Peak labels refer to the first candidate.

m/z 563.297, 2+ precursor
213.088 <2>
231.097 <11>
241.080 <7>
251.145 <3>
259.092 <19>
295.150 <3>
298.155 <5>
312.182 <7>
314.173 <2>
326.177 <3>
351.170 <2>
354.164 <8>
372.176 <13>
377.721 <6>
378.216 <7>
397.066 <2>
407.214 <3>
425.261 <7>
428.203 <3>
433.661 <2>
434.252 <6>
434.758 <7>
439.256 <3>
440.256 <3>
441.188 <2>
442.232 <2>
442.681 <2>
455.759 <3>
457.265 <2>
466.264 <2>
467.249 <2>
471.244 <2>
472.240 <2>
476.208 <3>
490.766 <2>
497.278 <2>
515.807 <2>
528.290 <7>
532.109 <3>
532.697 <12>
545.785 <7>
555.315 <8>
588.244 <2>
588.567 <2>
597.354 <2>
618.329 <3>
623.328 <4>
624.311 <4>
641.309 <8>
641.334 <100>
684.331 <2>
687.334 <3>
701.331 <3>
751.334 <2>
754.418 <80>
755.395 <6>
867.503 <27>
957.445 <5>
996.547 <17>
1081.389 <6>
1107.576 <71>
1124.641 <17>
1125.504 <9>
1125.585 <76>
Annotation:
* 231.097 = a2
* 241.080 = b2-H2O
* 259.092 = b2
* 295.150 = y2-NH3
* 312.182 = y2
* 354.164 = b3-H2O
* 372.176 = b3
* 425.261 = y3
* 434.252 = y7²⁺
* 434.758 = y7²⁺+i
* 467.249 = b4-H2O
* 623.328 = y5-H2O
* 624.311 = y5-NH3
* 641.334 = y5
* 701.331 = b6
* 754.418 = y6
* 867.503 = y7
* 996.547 = y8
* 1125.585 = p
Top hit: EEIISELHR (almost certain)
Intensity explained: 62%
Bond coverage: 6 of 8
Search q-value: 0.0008
Protein match: Transcriptional repressor NrdR (nrdR, B2UQD6)
Protein's organism: Akkermansia muciniphila
Observed mass: 1124.579 Da
Cleavage: one end was not made by the enzyme
Stretches of unproven order: S5-E6, H8-R9

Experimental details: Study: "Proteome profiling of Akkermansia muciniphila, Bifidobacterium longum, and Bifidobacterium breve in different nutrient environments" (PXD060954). Biological source: Akkermansia muciniphila ATCC BAA-835. The sample: strain: ATCC BAA-835; treatment: monoculture; medium: BHI base medium; material: cell pellet; time: 24 h. Proteolytic enzyme: trypsin. Instrument | timsTOF Pro.